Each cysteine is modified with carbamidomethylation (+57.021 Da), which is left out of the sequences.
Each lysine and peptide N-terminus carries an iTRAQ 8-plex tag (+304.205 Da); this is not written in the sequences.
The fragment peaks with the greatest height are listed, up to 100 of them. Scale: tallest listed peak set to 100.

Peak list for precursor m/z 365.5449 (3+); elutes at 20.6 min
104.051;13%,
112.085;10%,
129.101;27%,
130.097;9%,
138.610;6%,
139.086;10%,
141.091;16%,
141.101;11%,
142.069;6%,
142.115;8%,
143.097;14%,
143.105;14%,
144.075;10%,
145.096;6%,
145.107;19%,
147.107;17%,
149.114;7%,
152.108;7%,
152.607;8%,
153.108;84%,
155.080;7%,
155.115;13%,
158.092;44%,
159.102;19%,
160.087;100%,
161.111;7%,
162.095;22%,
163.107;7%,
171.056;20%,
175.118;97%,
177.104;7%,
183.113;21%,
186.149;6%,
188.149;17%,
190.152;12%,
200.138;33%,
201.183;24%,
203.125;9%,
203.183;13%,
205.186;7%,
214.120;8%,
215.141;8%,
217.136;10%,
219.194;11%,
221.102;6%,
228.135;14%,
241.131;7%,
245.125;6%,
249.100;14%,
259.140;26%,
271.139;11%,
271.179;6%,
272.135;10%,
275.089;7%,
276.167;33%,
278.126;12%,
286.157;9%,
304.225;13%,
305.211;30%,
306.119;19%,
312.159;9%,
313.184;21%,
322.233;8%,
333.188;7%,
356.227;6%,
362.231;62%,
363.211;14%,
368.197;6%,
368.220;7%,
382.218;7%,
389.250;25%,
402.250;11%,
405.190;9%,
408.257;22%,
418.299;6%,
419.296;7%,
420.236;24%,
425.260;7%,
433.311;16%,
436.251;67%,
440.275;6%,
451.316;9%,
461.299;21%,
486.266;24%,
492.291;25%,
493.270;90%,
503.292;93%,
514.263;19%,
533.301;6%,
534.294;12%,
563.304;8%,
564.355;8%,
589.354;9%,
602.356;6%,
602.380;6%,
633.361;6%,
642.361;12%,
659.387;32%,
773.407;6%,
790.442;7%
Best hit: MGVNLTR
P(correct): 99%
Modified residues: only the fixed ones; From protein: Pyrroline-5-carboxylate reductase 2 (Pycr2, Q922Q4); Residues: 48-54; Order taken from the database: none
What each peak is: 104.051 Imm-M; 158.092 y_1-NH3; 175.118 y_1; 259.140 y_2-NH3; 271.139 internal-GVN; 276.167 y_2; 305.211 tag ion; 389.250 y_3; 408.257 a_1; 436.251 b_1; 486.266 y_4-NH3; 493.270 b_2; 503.292 y_4; 564.355 a_3; 602.356 y_5; 642.361 y_6-NH3; 659.387 y_6

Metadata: Biological source: Mus musculus. Sample conditions: material: cultured fibroblast cells; time: 24 h treatment; medium: DMEM with 10% fetal bovine serum; mixed in run: normal NIH-3T3 and Ras-transformed NIH-3T3 cells treated with vehicle (DMSO), geldanamycin, PU-H71 or pochoxime A. The protease here was trypsin. MS used: TripleTOF 5600.